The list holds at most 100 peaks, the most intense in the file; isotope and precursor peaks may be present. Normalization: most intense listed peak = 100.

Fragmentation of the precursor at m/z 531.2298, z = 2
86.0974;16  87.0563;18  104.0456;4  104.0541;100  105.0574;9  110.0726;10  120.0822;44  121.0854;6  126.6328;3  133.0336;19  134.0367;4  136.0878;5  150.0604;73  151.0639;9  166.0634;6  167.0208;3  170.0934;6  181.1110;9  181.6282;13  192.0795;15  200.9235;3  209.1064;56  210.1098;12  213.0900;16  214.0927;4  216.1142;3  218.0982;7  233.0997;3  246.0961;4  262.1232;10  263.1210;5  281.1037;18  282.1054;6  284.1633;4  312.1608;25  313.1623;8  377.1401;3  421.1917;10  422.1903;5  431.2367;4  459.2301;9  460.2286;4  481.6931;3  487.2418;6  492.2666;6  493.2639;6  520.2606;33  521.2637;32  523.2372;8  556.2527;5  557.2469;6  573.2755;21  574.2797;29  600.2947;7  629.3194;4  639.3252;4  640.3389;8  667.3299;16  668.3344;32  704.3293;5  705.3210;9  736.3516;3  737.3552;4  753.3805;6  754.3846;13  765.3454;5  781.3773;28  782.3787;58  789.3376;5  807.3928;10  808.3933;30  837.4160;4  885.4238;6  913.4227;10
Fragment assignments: y1 = 150.0604 | y2 = 281.1037 | b2 = 209.1064 | b4 = 421.1917 | b5 = 520.2606 | b6 = 667.3299 | b7 = 781.3773 | y3-H2O = 377.1401 | a2 = 181.1110 | a5 = 492.2666 | a7 = 753.3805 | internal PD = 213.0900 | internal NM-CO = 218.0982 | internal NM = 246.0961 | internal FN = 262.1232 | internal PDV = 312.1608 | internal PDVF = 459.2301 | internal PDVFN = 573.2755 | Imm-N = 87.0563 | Imm-M = 104.0541 | Imm-H = 110.0726 | Imm-F = 120.0822 | Imm-M isotope = 105.0574 | Imm-F isotope = 121.0854 | y1 isotope = 151.0639 | b2 isotope = 210.1098 | internal PD isotope = 214.0927 | y2 isotope = 282.1054 | internal PDV isotope = 313.1623
Shortlist:
1. AHPDVFNMM | almost certain
Modifications: none
Elemental formula: C46H68N12O13S2
Calculated monoisotopic mass: 1060.4470 Da
Error: -1.9 ppm
Explained intensity: 57%
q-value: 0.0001
Measured neutral mass: 1060.445 Da
Cleavage: one end was not made by the enzyme
Stretches of unproven order: A1-H2, P3-D4

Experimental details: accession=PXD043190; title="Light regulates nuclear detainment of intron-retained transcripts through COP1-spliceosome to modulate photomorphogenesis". The specimen is from Arabidopsis thaliana. Conditions of this sample: genotype: DCS1 overexpression (YFP tag); treatment: immunoprecipitation bait DCS1 (YFP tag). The proteins had been digested by trypsin. For these measurements the instrument was Orbitrap Fusion and fragmentation was done by HCD.